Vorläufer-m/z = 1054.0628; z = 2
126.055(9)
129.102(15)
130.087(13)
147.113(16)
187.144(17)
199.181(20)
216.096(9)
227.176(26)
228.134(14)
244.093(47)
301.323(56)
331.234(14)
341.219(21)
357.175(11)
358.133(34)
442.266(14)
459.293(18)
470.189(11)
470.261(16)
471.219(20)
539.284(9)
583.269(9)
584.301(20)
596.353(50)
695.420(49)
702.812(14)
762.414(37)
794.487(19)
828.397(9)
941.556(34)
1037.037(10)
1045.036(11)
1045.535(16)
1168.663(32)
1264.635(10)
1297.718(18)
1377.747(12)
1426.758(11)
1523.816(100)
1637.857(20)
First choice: ILNENPEENLFVVHQAIK
Est. probability: 99%
Molecular formula: C95H151N25O29
Precursor mass error: +0.0 ppm
Share of listed intensity explained: 77%
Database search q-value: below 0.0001
Source protein: Ermin (Ermn, Q5EBJ4)
Position in protein: 78-95
Species: Mus musculus
Fragment assignments:
126.055(9) none
129.102(15) y1-H2O
130.087(13) y1-NH3
147.113(16) y1
187.144(17) none
199.181(20) a2
216.096(9) int. NE-CO
227.176(26) b2
228.134(14) int. LN
244.093(47) int. NE
301.323(56) none
331.234(14) y3
341.219(21) b3
357.175(11) int. LNE
358.133(34) int. NEN
442.266(14) y4-NH3
459.293(18) y4
470.189(11) int. ENPE
470.261(16) b4
471.219(20) int. LNEN
539.284(9) none
583.269(9) int. PEENL
584.301(20) b5
596.353(50) y5
695.420(49) y6
702.812(14) none
762.414(37) y13^2
794.487(19) y7
828.397(9) none
941.556(34) y8
1037.037(10) none
1045.036(11) none
1045.535(16) none
1168.663(32) none
1264.635(10) none
1297.718(18) y11
1377.747(12) none
1426.758(11) y12
1523.816(100) y13
1637.857(20) y14

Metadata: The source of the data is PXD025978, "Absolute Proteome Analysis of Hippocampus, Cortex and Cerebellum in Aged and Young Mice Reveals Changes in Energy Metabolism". The origin of the sample is Mus musculus. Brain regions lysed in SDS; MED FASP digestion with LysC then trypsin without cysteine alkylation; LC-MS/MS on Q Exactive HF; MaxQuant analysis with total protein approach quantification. Recorded for this sample: strain: C57BL/10J; extract: SDS lysate, MED FASP LysC and trypsin digest. Digestion enzyme: trypsin. These are HCD spectra acquired on Q Exactive HF.